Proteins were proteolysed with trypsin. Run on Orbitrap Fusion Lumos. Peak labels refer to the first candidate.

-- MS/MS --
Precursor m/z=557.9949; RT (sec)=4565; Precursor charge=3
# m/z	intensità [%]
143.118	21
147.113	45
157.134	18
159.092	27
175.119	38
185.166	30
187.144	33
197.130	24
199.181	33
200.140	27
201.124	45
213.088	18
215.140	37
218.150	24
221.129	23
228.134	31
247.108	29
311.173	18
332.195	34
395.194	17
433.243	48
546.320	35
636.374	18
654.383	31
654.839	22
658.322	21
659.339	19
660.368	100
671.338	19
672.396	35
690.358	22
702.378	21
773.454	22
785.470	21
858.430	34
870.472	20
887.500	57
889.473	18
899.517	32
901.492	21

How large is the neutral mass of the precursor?
1670.963 Da, obtained as 3 × (m/z − 1.00728).

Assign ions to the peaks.
147.113 y1
187.144 internal LT-CO
197.130 internal LT-H2O
200.140 y2-H2O
201.124 y2-NH3
215.140 internal LT
218.150 y2
228.134 internal IN
332.195 y3
433.243 y4
546.320 y5
654.383 b6-H2O
660.368 y6
672.396 b6
773.454 y7
785.470 b7
870.472 y8-NH3
887.500 y8
899.517 b8

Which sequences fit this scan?
IKDLTTININLTNAK - very strong, 99%

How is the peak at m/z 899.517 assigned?
Ion b8 is the peak at m/z 899.517: the first 8 residues (IKDLTTIN), charge 1+.

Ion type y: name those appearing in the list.
y1, y2, y3, y4, y5, y6, y7 and y8.

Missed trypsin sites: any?
Yes; the enzyme missed 1, after K2.

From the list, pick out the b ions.
b6, b7 and b8.